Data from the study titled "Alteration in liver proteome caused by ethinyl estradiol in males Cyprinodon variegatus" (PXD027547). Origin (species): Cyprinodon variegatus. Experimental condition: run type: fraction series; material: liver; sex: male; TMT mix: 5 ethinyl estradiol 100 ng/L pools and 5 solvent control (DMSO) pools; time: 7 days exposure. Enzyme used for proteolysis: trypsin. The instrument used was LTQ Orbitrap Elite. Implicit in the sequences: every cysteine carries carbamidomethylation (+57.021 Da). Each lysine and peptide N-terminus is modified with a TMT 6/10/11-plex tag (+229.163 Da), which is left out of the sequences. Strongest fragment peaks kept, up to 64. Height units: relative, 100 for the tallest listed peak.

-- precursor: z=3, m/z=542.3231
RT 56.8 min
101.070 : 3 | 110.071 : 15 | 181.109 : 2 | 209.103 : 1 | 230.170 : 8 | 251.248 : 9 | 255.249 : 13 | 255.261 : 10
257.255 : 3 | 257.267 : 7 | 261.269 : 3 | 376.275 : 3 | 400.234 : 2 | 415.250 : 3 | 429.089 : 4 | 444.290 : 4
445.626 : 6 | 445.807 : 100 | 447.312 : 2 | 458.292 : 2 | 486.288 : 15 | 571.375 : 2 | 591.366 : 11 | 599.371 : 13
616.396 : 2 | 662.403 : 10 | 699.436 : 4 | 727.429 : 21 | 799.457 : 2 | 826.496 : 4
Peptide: GQALQVHAGSAK [secure]
Mods: only the fixed ones
Chemical formula: C65[13C]8H123N19[15N]2O20
Mass error: +0.8 ppm
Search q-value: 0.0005
Protein: Peroxisomal 2,4-dienoyl-CoA reductase [(3E)-enoyl-CoA-producing] (A0A3Q2DM43)
Neutral mass: 1623.947 Da
Annotation: 101.07 [Imm-Q]; 110.07 [Imm-H]; 230.17 [tag ion]; 376.28 [y1]; 400.23 [y6 2+]; 415.25 [b2]; 447.31 [y2]; 458.29 [a3]; 486.29 [b3]; 571.38 [a4]; 591.37 [y4]; 599.37 [b4]; 662.40 [y5]; 699.44 [a5]; 727.43 [b5]; 799.46 [y6]; 826.50 [b6]